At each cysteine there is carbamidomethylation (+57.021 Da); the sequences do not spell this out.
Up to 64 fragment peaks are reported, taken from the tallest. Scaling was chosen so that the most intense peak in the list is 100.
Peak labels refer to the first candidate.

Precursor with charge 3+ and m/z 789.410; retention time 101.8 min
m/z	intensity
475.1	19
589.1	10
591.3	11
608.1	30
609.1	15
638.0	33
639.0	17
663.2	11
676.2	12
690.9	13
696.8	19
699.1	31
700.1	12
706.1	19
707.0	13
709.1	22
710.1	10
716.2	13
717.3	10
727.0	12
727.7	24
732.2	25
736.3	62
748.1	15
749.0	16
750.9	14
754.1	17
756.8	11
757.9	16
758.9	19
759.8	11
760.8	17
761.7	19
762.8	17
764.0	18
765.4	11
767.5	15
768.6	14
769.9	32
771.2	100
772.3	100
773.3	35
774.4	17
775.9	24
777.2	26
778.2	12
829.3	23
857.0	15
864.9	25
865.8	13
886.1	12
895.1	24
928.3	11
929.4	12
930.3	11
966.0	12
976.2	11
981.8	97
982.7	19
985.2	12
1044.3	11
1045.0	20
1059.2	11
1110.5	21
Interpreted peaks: 638.0 -> y5, 709.1 -> y6 +A, 591.3 -> y10²⁺, 716.2 -> b6, 829.3 -> b15²⁺, 864.9 -> b16²⁺ +A, 1110.5 -> b20²⁺, 475.1 -> y4 or b4, 699.1 -> b6-NH3 or b13-H2O²⁺, 639.0 -> y5 M+1, 710.1 -> y6 M+1
Candidate sequences: {"YDPVLQAVVTVTEELAYEQAK": "90%"}
Modified residues: none | Calculated mass: 2365.2053 Da | Bond coverage: 5 of 20 | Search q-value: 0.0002 | Measured neutral mass: 2365.208 Da | Residues the ladder does not order: Y1-Q6, A7-V11, T12-L15, Y17-A20

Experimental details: Proteolysis was carried out with trypsin. Precursor fragmentation: CID. The fragment scans are low resolution (about ±0.5 m/z).